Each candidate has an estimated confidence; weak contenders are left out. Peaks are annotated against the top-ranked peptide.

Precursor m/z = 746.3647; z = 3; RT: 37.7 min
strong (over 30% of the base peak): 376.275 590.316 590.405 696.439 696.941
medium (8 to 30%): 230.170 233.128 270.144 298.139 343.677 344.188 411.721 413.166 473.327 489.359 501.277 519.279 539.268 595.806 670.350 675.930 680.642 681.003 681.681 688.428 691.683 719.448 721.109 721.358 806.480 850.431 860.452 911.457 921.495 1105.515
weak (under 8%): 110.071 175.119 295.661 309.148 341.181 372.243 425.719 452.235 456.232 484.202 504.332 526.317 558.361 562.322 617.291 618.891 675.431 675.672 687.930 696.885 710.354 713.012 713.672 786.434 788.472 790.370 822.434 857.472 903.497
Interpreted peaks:
376.275: y1
489.359: y2
590.405: y3
719.448: y4
806.480: y5
372.243: b2
519.279: b3
590.316: b4
850.431: b6
788.472: y5-H2O
903.497: y6-H2O
526.317: b4-CH4SO
786.434: b6-CH4SO
857.472: b7-CH4SO
1105.515: b9-H3PO4
562.322: a4
822.434: a6
230.170: intact tag
Possible identities: {"[TMT6plex]-AAM[Oxidation]APYADS[Phospho]LDSETLK[TMT6plex]": "secure, 99%"}
PTMs: a TMT 6/10/11-plex tag on the N-terminus, oxidation on M3, phosphorylation on S9 and a TMT 6/10/11-plex tag on K16 | Precursor mass error: -0.8 ppm | Share of listed intensity explained: 38% | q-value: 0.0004 | Stretches of unproven order: A1-A2, P5-Y6, A7-D11

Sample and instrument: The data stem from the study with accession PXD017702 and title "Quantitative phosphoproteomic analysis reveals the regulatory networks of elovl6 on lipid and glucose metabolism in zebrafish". The analysed material came from Danio rerio. Sample conditions: material: liver; extract: IMAC phosphopeptide enrichment; tmt mix: wild type and elovl6 knockout livers. Digest: trypsin. The fragmentation method was HCD, and the measurements were made on Q Exactive Plus.